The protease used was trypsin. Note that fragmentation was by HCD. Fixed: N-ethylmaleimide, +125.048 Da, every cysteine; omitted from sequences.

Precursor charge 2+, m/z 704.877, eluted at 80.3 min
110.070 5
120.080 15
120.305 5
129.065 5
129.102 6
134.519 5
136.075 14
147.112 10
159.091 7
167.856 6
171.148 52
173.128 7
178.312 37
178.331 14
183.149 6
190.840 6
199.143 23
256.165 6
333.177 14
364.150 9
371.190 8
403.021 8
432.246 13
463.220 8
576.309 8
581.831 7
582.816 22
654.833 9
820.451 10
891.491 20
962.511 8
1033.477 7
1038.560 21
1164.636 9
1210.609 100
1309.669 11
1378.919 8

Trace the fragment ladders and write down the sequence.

The precursor ion at m/z 704.877 carries charge 2+, so its neutral mass is 1407.739 Da.

y ladder, read from the C-terminal end, beginning with water plus a proton (19.018):
y1 147.112: +128.094 = K
y ion 333.177: +186.065 = a gap (could be W, or A + D, or E + G, in either order)
y ion 432.246: +99.069 = V
y ion 820.451: +388.205 = a stretch that the mass alone does not identify
y ion 891.491: +71.040 = A
y ion 1038.560: +147.069 = F
y ion 1210.609: +172.049 = a gap (could be D + G, in either order)
y ion 1309.669: +99.060 = V
What is left from the last y ion to MH+: 99.08 = V

b ladder, read from the N-terminal end, beginning with a proton (1.007):
b2 199.143: +198.136 = a mass that would fit V + V
b3 256.165: +57.022 = G
b4 371.190: +115.025 = D

That gives VVGDFA<388.205>V<186.065>K; these steps do not settle the rest.

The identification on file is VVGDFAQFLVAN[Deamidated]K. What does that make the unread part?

388.205 Da is QFL, whose residues add up to 388.211.
186.065 Da is AN[Deamidated], whose residues add up to 186.064.
Whole peptide: calculated 1407.740 Da, measured 1407.739.

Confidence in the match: 0.98
Labelled peaks: 1210.609 y11 | 171.148 a2 | 199.143 b2 | 1038.560 y9 | 891.491 y8 | 120.080 imm F | 333.177 y3 | 432.246 y4 | 1309.669 y12 | 147.112 y1 | 820.451 y7 | 371.190 b4 | 256.165 b3 | 129.102 y1-H2O